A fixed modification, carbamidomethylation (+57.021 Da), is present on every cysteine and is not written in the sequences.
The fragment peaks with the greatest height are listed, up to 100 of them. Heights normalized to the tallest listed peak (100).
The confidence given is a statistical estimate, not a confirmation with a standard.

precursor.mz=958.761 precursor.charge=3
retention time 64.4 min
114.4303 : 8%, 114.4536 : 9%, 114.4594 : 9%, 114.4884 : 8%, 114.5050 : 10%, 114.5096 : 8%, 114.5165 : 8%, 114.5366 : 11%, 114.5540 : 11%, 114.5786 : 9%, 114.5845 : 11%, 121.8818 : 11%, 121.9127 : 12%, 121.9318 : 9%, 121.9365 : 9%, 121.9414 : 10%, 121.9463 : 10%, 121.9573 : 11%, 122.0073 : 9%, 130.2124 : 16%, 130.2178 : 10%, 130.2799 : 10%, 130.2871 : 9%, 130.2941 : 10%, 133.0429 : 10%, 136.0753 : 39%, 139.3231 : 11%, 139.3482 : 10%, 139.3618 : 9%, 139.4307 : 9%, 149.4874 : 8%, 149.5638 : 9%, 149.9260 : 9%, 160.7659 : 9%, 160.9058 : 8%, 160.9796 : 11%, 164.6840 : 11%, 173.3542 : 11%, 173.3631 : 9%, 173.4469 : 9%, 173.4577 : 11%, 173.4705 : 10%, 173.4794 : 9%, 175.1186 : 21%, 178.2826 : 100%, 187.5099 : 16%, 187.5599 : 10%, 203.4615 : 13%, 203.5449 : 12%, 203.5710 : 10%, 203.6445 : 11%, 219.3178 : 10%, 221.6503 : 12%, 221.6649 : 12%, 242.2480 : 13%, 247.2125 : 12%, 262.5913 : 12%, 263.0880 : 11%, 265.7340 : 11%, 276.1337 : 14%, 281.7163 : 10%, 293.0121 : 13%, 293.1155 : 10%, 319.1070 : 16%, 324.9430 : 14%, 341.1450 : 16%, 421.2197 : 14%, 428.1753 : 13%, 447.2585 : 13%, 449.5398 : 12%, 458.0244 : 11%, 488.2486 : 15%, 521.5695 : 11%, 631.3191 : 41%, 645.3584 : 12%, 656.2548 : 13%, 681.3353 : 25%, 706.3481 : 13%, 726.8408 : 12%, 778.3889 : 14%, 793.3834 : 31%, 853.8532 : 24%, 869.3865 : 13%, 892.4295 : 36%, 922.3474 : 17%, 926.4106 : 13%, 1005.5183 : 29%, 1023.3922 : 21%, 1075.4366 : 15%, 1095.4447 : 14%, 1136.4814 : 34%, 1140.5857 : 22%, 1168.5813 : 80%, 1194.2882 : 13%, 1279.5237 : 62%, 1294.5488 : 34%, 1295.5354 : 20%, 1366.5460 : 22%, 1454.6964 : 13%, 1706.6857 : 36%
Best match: RYTPYPNLYPDQSPSEDWTMEER 0.90
Elemental formula: C127H180N32O43S
Monoisotopic mass: 2873.2603 Da
Bonds covered: 10 of 22
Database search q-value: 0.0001
Neutral mass: 2873.261 Da
Stretches of unproven order: R1-T3, P4-Y5, P10-Q12, P14-S15, E16-E22
Fragment assignments: b_9 (1168.5813), y_10 (1279.5237), Y immonium (136.0753), y_14 (1706.6857), b_7 (892.4295), b_8 (1005.5183), b_5 (681.3353), y_14++ (853.8532), a_9 (1140.5857), y_11 (1366.5460), y_1 (175.1186), internal PDQ (341.1450), internal YPNL (488.2486), b_3 (421.2197), b_6 (778.3889), y_8 (1095.4447), internal PDQS (428.1753)

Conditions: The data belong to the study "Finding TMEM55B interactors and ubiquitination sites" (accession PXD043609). The sample comes from Homo sapiens. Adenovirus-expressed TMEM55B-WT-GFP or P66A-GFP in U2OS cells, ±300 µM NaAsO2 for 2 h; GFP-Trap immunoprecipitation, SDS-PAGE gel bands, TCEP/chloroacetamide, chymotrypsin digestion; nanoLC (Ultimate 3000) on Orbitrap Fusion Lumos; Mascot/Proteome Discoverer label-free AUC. Experimental condition: strain: U2OS; material: cells; genotype: overexpression of TMEM55B-GFP; extract: GFP immunoprecipitation, gel bands. MS2 spectra: HCD, acquired on Orbitrap Fusion Lumos.